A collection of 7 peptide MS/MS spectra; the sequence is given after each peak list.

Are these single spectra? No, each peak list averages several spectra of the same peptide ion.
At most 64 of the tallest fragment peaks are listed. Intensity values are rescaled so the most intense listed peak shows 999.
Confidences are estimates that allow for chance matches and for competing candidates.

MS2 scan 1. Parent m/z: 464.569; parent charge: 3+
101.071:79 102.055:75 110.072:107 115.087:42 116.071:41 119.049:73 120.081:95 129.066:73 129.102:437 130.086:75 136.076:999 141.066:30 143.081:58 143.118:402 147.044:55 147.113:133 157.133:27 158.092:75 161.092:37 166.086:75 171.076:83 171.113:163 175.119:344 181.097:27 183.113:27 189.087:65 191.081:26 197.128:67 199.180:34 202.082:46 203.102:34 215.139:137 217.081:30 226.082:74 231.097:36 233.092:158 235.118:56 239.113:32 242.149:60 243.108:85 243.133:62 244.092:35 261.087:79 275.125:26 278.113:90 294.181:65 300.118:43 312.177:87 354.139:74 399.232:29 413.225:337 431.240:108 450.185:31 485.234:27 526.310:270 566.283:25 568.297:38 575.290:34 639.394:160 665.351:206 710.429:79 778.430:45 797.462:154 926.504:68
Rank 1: YNSTESALLTHR
How sure: 99%
Peak assignments:
101.071 79 none
102.055 75 imm E
110.072 107 imm H
115.087 42 none
116.071 41 none
119.049 73 none
120.081 95 none
129.066 73 none
129.102 437 none
130.086 75 none
136.076 999 imm Y
141.066 30 none
143.081 58 none
143.118 402 none
147.044 55 none
147.113 133 none
157.133 27 none
158.092 75 y1-NH3+
161.092 37 internal ST-CO
166.086 75 none
171.076 83 internal ST-H2O
171.113 163 none
175.119 344 y1+
181.097 27 none
183.113 27 none
189.087 65 internal ST
191.081 26 none
197.128 67 internal LT-H2O
199.180 34 none
202.082 46 internal NS
203.102 34 internal TE-CO
215.139 137 internal LT
217.081 30 internal ES
226.082 74 none
231.097 36 internal TE
233.092 158 none
235.118 56 none
239.113 32 internal TH
242.149 60 none
243.108 85 none
243.133 62 none
244.092 35 none
261.087 79 b2-NH3+
275.125 26 none
278.113 90 b2+
294.181 65 none
300.118 43 none
312.177 87 y2+
354.139 74 none
399.232 29 y7++
413.225 337 y3+
431.240 108 none
450.185 31 none
485.234 27 none
526.310 270 y4+
566.283 25 none
568.297 38 none
575.290 34 none
639.394 160 y5+
665.351 206 none
710.429 79 y6+
778.430 45 none
797.462 154 y7+
926.504 68 y8+

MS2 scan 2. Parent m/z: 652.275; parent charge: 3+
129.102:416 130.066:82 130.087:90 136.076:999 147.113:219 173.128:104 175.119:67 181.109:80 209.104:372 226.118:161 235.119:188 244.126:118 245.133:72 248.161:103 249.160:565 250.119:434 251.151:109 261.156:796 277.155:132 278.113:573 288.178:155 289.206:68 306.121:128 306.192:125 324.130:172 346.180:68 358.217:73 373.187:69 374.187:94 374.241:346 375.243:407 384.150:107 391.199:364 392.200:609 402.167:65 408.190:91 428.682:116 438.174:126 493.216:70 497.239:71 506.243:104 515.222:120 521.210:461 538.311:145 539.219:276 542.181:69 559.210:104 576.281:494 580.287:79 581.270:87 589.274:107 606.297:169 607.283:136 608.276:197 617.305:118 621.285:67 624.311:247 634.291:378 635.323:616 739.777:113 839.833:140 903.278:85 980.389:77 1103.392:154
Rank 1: YLSISC(+57.02)NHC(+57.02)EDPAC(+57.02)TK
How sure: 99%
Peak assignments:
129.102 416 y1-H2O+
130.066 82 none
130.087 90 y1-NH3+
136.076 999 imm Y
147.113 219 y1+
173.128 104 none
175.119 67 none
181.109 80 none
209.104 372 none
226.118 161 none
235.119 188 none
244.126 118 none
245.133 72 none
248.161 103 y2+
249.160 565 a2+
250.119 434 none
251.151 109 none
261.156 796 none
277.155 132 b2+
278.113 573 none
288.178 155 none
289.206 68 none
306.121 128 none
306.192 125 none
324.130 172 none
346.180 68 b3-H2O+
358.217 73 none
373.187 69 none
374.187 94 none
374.241 346 none
375.243 407 none
384.150 107 none
391.199 364 none
392.200 609 none
402.167 65 y7-NH3++
408.190 91 y3+
428.682 116 none
438.174 126 none
493.216 70 none
497.239 71 none
506.243 104 none
515.222 120 none
521.210 461 none
538.311 145 none
539.219 276 none
542.181 69 none
559.210 104 none
576.281 494 y5+
580.287 79 none
581.270 87 none
589.274 107 none
606.297 169 none
607.283 136 none
608.276 197 none
617.305 118 none
621.285 67 none
624.311 247 none
634.291 378 none
635.323 616 none
739.777 113 y12++
839.833 140 y14++
903.278 85 none
980.389 77 y8+
1103.392 154 none

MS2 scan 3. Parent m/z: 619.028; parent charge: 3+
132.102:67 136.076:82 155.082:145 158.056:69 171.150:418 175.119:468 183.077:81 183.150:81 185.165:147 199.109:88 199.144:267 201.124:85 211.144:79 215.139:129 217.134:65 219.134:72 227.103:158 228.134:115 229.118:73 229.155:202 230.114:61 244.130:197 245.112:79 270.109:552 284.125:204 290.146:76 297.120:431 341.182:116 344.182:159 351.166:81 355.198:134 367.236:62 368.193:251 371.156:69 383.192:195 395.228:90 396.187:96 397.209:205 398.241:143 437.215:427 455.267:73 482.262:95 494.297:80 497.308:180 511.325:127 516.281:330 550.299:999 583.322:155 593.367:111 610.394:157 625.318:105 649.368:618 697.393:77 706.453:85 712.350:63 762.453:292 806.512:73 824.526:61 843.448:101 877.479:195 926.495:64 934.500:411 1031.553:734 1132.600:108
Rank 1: VVLNALLTPGDLVLFDR
How sure: 99%
Peak assignments:
132.102 67 none
136.076 82 none
155.082 145 internal PG
158.056 69 none
171.150 418 a2+
175.119 468 y1+
183.077 81 none
183.150 81 none
185.165 147 none
199.109 88 internal TP
199.144 267 b2+
201.124 85 internal DL-CO
211.144 79 none
215.139 129 internal LT
217.134 65 none
219.134 72 none
227.103 158 none
228.134 115 internal LN
229.118 73 internal DL
229.155 202 none
230.114 61 none
244.130 197 none
245.112 79 none
270.109 552 internal PGD
284.125 204 none
290.146 76 y2+
297.120 431 none
341.182 116 none
344.182 159 none
351.166 81 none
355.198 134 none
367.236 62 none
368.193 251 none
371.156 69 internal TPGD
383.192 195 internal PGDL
395.228 90 none
396.187 96 none
397.209 205 none
398.241 143 internal VLNA
437.215 427 y3+
455.267 73 none
482.262 95 internal PGDLV
494.297 80 none
497.308 180 b5+
511.325 127 none
516.281 330 y9++
550.299 999 y4+
583.322 155 none
593.367 111 b6-NH3+
610.394 157 b6+
625.318 105 none
649.368 618 y5+
697.393 77 none
706.453 85 b7-NH3+
712.350 63 none
762.453 292 y6+
806.512 73 b8-H2O+
824.526 61 b8+
843.448 101 none
877.479 195 y7+
926.495 64 none
934.500 411 y8+
1031.553 734 y9+
1132.600 108 y10+

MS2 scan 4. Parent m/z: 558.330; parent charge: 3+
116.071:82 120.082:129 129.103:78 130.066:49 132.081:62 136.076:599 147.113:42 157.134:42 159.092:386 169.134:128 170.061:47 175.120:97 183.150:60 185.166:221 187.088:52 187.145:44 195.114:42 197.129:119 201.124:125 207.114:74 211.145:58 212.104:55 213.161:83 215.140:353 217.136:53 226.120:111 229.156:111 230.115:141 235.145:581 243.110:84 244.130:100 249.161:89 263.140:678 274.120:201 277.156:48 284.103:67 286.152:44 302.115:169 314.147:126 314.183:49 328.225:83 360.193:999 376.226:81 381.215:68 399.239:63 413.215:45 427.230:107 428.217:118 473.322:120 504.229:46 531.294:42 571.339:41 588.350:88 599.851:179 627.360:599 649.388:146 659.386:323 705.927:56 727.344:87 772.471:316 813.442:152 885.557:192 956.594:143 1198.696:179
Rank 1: VYIVGGGAALIADAVRK
How sure: 99%
Peak assignments:
116.071 82 none
120.082 129 none
129.103 78 y1-H2O+
130.066 49 none
132.081 62 none
136.076 599 imm Y
147.113 42 y1+
157.134 42 none
159.092 386 none
169.134 128 none
170.061 47 none
175.120 97 none
183.150 60 none
185.166 221 none
187.088 52 none
187.145 44 none
195.114 42 none
197.129 119 none
201.124 125 none
207.114 74 none
211.145 58 none
212.104 55 none
213.161 83 none
215.140 353 none
217.136 53 none
226.120 111 none
229.156 111 none
230.115 141 none
235.145 581 a2+
243.110 84 internal GGGA
244.130 100 none
249.161 89 none
263.140 678 b2+
274.120 201 none
277.156 48 none
284.103 67 none
286.152 44 none
302.115 169 none
314.147 126 none
314.183 49 none
328.225 83 none
360.193 999 none
376.226 81 b3+
381.215 68 none
399.239 63 none
413.215 45 none
427.230 107 none
428.217 118 none
473.322 120 y4+
504.229 46 none
531.294 42 none
571.339 41 y12++
588.350 88 y5+
599.851 179 y13++
627.360 599 none
649.388 146 y14++
659.386 323 y6+
705.927 56 y15++
727.344 87 none
772.471 316 y7+
813.442 152 none
885.557 192 y8+
956.594 143 y9+
1198.696 179 y13+

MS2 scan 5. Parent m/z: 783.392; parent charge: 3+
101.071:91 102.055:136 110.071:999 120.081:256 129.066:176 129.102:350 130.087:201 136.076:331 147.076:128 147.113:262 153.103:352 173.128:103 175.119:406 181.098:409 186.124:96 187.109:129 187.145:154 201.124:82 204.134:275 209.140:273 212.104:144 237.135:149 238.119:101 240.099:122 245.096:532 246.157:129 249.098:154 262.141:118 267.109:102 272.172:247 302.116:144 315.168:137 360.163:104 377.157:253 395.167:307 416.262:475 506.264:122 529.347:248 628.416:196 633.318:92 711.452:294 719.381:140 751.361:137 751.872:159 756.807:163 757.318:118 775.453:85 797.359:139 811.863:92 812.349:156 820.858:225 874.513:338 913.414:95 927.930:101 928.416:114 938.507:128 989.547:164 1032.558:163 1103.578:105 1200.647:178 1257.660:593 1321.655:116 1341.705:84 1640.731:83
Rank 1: AAPTPAK(+162.05)PMGPNDYM(+15.99)VIGLAR
How sure: 90%
Peak assignments:
101.071 91 none
102.055 136 none
110.071 999 none
120.081 256 none
129.066 176 none
129.102 350 none
130.087 201 none
136.076 331 imm Y
147.076 128 none
147.113 262 none
153.103 352 none
173.128 103 none
175.119 406 y1+
181.098 409 none
186.124 96 none
187.109 129 none
187.145 154 none
201.124 82 none
204.134 275 none
209.140 273 none
212.104 144 none
237.135 149 none
238.119 101 none
240.099 122 none
245.096 532 none
246.157 129 y2+
249.098 154 none
262.141 118 none
267.109 102 none
272.172 247 none
302.116 144 none
315.168 137 none
360.163 104 none
377.157 253 none
395.167 307 none
416.262 475 y4+
506.264 122 none
529.347 248 y5+
628.416 196 y6+
633.318 92 none
711.452 294 y7-CH4SO+
719.381 140 none
751.361 137 none
751.872 159 none
756.807 163 none
757.318 118 none
775.453 85 y7+
797.359 139 none
811.863 92 none
812.349 156 none
820.858 225 none
874.513 338 y8-CH4SO+
913.414 95 none
927.930 101 none
928.416 114 none
938.507 128 y8+
989.547 164 y9-CH4SO+
1032.558 163 none
1103.578 105 y10-CH4SO+
1200.647 178 y11-CH4SO+
1257.660 593 y12-CH4SO+
1321.655 116 y12+
1341.705 84 none
1640.731 83 none

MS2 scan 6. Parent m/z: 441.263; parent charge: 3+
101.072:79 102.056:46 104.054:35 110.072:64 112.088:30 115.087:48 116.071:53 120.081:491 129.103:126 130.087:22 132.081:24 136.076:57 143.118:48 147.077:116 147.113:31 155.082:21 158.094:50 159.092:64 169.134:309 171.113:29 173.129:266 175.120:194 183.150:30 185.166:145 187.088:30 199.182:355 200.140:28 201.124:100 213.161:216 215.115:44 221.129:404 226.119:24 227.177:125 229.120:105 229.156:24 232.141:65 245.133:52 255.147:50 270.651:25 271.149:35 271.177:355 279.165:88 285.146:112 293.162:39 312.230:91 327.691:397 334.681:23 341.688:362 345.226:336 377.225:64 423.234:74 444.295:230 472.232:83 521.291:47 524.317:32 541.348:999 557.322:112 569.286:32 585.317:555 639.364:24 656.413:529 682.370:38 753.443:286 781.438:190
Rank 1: WRELPVPVIGR
How sure: 99%
Peak assignments:
101.072 79 none
102.056 46 imm E
104.054 35 none
110.072 64 none
112.088 30 imm R-NH3
115.087 48 none
116.071 53 none
120.081 491 none
129.103 126 none
130.087 22 none
132.081 24 none
136.076 57 none
143.118 48 none
147.077 116 none
147.113 31 none
155.082 21 none
158.094 50 y1-NH3+
159.092 64 imm W
169.134 309 none
171.113 29 none
173.129 266 none
175.120 194 y1+
183.150 30 none
185.166 145 none
187.088 30 none
199.182 355 none
200.140 28 none
201.124 100 none
213.161 216 none
215.115 44 y2-NH3+
221.129 404 none
226.119 24 none
227.177 125 none
229.120 105 none
229.156 24 none
232.141 65 y2+
245.133 52 none
255.147 50 none
270.651 25 none
271.149 35 none
271.177 355 y5++
279.165 88 none
285.146 112 none
293.162 39 b4++
312.230 91 none
327.691 397 none
334.681 23 none
341.688 362 b5++
345.226 336 y3+
377.225 64 none
423.234 74 none
444.295 230 y4+
472.232 83 b3+
521.291 47 none
524.317 32 y5-NH3+
541.348 999 y5+
557.322 112 a4+
569.286 32 none
585.317 555 b4+
639.364 24 none
656.413 529 none
682.370 38 b5+
753.443 286 a6+
781.438 190 b6+

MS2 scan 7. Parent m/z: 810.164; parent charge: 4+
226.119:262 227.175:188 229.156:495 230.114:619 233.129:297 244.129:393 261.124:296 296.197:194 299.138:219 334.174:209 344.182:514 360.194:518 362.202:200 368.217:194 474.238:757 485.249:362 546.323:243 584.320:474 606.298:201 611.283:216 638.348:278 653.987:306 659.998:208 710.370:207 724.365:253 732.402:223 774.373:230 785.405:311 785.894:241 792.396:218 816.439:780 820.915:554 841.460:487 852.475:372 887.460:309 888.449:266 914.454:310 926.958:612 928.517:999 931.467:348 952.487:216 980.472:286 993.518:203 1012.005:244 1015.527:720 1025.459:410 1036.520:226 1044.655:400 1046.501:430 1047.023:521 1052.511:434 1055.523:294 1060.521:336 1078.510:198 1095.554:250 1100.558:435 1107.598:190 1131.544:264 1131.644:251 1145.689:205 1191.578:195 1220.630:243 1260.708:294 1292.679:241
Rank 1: YRLDNGDLMIHLQAPDLGSLSSGSLVYFR
How sure: 90%
Peak assignments:
226.119 262 none
227.175 188 none
229.156 495 none
230.114 619 none
233.129 297 none
244.129 393 none
261.124 296 none
296.197 194 none
299.138 219 none
334.174 209 none
344.182 514 none
360.194 518 none
362.202 200 none
368.217 194 none
474.238 757 b8++
485.249 362 y3+
546.323 243 none
584.320 474 y4+
606.298 201 none
611.283 216 none
638.348 278 none
653.987 306 none
659.998 208 none
710.370 207 none
724.365 253 none
732.402 223 none
774.373 230 none
785.405 311 b13++
785.894 241 b13++ isotope
792.396 218 none
816.439 780 none
820.915 554 b14++
841.460 487 y7+
852.475 372 none
887.460 309 none
888.449 266 none
914.454 310 none
926.958 612 b16++
928.517 999 y8+
931.467 348 none
952.487 216 none
980.472 286 none
993.518 203 none
1012.005 244 b18++
1015.527 720 y9+
1025.459 410 none
1036.520 226 none
1044.655 400 none
1046.501 430 b19-H2O++
1047.023 521 b19-NH3++
1052.511 434 none
1055.523 294 b19++
1060.521 336 b9-H2O+
1078.510 198 b9+
1095.554 250 none
1100.558 435 none
1107.598 190 none
1131.544 264 none
1131.644 251 none
1145.689 205 none
1191.578 195 b10+
1220.630 243 none
1260.708 294 none
1292.679 241 none

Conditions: Sample source (organism): Escherichia coli. Fragmentation type: HCD.